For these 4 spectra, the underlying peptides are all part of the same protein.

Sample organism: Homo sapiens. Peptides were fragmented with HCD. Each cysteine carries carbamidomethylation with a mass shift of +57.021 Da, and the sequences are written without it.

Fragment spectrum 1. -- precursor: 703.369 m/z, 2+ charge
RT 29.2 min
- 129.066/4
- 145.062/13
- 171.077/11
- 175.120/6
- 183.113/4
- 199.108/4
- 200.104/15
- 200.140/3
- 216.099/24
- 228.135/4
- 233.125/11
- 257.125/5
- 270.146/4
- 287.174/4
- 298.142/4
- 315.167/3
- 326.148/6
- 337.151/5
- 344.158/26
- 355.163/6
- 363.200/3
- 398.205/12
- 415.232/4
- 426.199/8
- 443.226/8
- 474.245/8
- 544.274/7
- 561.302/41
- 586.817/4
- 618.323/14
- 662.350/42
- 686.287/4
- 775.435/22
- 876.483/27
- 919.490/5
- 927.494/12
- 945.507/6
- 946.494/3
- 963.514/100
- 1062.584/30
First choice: SGAQVSTITPTSTR
Assignment confidence: 0.99
Close rivals: nothing close
Fragment matches: 129.066 (int. GA), 145.062 (b2), 175.120 (y1), 199.108 (int. TP), 200.104 (int. AQ), 200.140 (int. QV-CO), 216.099 (b3), 228.135 (int. QV), 257.125 (int. GAQ), 315.167 (int. QVS), 326.148 (b4-H2O), 344.158 (b4), 363.200 (y3), 415.232 (a5), 426.199 (b5-NH3), 443.226 (b5), 544.274 (y5-NH3), 561.302 (y5), 586.817 (y11-H2O++), 662.350 (y6), 775.435 (y7), 876.483 (y8), 945.507 (y9-H2O), 946.494 (y9-NH3), 963.514 (y9), 1062.584 (y10)

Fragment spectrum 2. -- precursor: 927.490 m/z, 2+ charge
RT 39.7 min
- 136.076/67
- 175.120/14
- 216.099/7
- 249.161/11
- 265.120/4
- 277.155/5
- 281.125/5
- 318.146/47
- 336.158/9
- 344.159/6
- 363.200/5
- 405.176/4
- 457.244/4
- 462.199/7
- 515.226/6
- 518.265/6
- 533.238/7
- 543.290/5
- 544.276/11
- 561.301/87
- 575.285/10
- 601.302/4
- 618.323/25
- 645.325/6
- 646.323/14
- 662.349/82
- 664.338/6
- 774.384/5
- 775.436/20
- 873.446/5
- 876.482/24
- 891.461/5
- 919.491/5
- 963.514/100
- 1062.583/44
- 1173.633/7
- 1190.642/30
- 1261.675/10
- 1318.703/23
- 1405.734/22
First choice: ATYLSGAQVSTITPTSTR
Assignment confidence: 0.99
Close rivals: nothing close
Fragment matches: 136.076 (immonium Y), 175.120 (y1), 216.099 (int. SGA), 249.161 (int. YL-CO), 265.120 (int. TY), 277.155 (int. YL), 318.146 (b3-H2O), 336.158 (b3), 344.159 (int. SGAQ), 363.200 (y3), 518.265 (b5-H2O), 543.290 (y5-H2O), 544.276 (y5-NH3), 561.301 (y5), 575.285 (b6-H2O), 645.325 (y6-NH3), 646.323 (b7-H2O), 662.349 (y6), 664.338 (b7), 774.384 (b8-H2O), 775.436 (y7), 873.446 (b9-H2O), 876.482 (y8), 891.461 (b9), 963.514 (y9), 1062.583 (y10), 1190.642 (y11), 1261.675 (y12), 1318.703 (y13), 1405.734 (y14)

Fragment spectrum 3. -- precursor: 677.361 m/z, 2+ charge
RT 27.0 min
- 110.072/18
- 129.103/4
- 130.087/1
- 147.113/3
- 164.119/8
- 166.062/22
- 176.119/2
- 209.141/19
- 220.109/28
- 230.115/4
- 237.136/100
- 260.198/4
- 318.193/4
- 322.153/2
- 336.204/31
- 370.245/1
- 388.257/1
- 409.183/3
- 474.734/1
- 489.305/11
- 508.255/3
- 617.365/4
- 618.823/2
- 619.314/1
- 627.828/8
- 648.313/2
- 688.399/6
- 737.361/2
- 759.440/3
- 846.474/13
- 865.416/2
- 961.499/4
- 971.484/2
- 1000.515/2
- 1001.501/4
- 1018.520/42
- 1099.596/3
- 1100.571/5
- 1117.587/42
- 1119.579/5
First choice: VHVGDSAAQTQLK
Assignment confidence: 0.99
Close rivals: nothing close
Fragment matches: 110.072 (immonium H), 129.103 (y1-H2O), 130.087 (y1-NH3), 147.113 (y1), 209.141 (a2), 230.115 (int. QT), 237.136 (b2), 260.198 (y2), 318.193 (b3-H2O), 336.204 (b3), 370.245 (y3-H2O), 388.257 (y3), 409.183 (int. HVGD), 474.734 (b10-H2O++), 489.305 (y4), 508.255 (b5), 617.365 (y5), 618.823 (y12-H2O++), 619.314 (y12-NH3++), 627.828 (y12++), 648.313 (b7-H2O), 688.399 (y6), 737.361 (b8), 759.440 (y7), 846.474 (y8), 865.416 (b9), 961.499 (y9), 1000.515 (y10-H2O), 1001.501 (y10-NH3), 1018.520 (y10), 1100.571 (y11-NH3), 1117.587 (y11)

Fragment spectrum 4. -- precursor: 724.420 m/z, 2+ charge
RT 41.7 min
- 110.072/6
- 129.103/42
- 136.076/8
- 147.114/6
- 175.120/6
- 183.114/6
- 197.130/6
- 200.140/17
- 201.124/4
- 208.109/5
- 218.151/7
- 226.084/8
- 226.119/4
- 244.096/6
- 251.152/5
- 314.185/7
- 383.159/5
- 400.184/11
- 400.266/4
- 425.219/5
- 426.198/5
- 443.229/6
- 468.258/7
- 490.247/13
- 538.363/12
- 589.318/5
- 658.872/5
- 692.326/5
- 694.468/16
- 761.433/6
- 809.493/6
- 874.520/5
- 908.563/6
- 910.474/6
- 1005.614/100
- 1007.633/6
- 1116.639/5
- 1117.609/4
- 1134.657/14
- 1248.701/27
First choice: AKNEPVDRPPVLL
Assignment confidence: 0.99
Close rivals: nothing close
Fragment matches: 183.114 (b2-NH3), 197.130 (int. PV), 200.140 (b2), 226.084 (int. NE-H2O), 244.096 (int. NE), 314.185 (b3), 425.219 (b4-H2O), 426.198 (b4-NH3), 443.229 (b4), 468.258 (int. PVDR), 538.363 (y5), 658.872 (b12++), 694.468 (y6), 809.493 (y7), 908.563 (y8), 910.474 (b8), 1005.614 (y9), 1116.639 (y10-H2O), 1134.657 (y10), 1248.701 (y11)

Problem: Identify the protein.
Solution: Prolow-density lipoprotein receptor-related protein 1 (LRP1, Q07954).